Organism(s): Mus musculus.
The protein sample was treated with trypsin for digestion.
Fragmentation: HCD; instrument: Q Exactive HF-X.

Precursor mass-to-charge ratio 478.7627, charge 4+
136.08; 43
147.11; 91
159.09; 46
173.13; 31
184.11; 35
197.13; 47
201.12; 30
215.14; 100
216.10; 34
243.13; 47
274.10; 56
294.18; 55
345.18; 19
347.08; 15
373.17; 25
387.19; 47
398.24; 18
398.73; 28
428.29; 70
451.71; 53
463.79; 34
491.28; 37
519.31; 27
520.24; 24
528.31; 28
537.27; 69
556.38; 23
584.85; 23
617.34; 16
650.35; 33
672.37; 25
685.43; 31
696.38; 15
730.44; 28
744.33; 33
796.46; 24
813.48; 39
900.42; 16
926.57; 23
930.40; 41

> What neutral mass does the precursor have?
A neutral mass of 1911.022 Da follows from (m/z − 1.00728) × 4.

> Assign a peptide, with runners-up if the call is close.
LTGDVEELEIQEKPALK
Estimated confidence: near certain

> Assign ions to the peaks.
147.11: y1+, 428.29: y4+, 556.38: y5+, 685.43: y6+, 813.48: y7+, 926.57: y8+, 463.79: y8++, 528.31: y9++, 584.85: y10++, 215.14: b2+, 387.19: b4+, 796.46: y7-NH3+, 398.24: y7-H2O++, 398.73: y7-NH3++, 519.31: y9-H2O++, 197.13: b2-H2O+, 243.13: int. EL, 274.10: int. TGD, 373.17: int. TGDV

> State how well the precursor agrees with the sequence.
Computed m/z 478.7623, giving +0.8 ppm error.